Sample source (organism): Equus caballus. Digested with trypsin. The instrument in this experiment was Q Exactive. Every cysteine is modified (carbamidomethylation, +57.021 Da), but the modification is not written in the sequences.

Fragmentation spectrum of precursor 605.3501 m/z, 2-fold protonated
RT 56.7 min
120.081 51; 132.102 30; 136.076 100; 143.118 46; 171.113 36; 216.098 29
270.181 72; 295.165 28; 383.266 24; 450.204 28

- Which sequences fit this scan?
  GLVLVAFSQYL [99%]

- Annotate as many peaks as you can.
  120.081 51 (immonium F); 132.102 30 (y1); 136.076 100 (immonium Y); 143.118 46 (a2); 171.113 36 (b2); 216.098 29 (internal SQ)
270.181 72 (b3); 295.165 28 (y2); 383.266 24 (b4); 450.204 28 (none)